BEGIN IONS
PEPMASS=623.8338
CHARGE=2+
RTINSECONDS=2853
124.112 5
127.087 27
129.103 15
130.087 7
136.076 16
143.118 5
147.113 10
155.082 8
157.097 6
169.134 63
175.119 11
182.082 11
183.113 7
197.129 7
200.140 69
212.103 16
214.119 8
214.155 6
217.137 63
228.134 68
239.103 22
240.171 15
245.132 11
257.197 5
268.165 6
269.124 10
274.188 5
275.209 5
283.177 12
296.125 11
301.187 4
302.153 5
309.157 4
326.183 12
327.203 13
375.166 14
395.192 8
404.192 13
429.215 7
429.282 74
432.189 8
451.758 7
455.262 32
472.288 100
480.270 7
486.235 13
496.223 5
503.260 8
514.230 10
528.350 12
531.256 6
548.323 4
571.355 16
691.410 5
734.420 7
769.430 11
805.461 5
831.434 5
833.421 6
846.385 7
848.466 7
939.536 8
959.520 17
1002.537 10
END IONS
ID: IMGPNYVPGK(carb)K
Estimated confidence: 85%
Precursor error: -0.7 ppm
Explained intensity: 36%
Cleavages seen: 7 of 10
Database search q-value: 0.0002
Ions assigned: y1-H2O 129.103 | y1-NH3 130.087 | Y immonium 136.076 | y1 147.113 | a2 217.137 | b2 245.132 | GPN internal 269.124 | y2-NH3 301.187 | b3 302.153 | PGK(carb) internal 326.183 | PNY internal 375.166 | GPNY internal 432.189 | y4-NH3 455.262 | y4 472.288 | b5-NH3 496.223 | y5 571.355 | y6 734.420 | y7-NH3 831.434 | y7 848.466 | y9 1002.537

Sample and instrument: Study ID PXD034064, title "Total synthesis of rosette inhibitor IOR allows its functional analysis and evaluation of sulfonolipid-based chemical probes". Proteins were subjected to digestion with trypsin.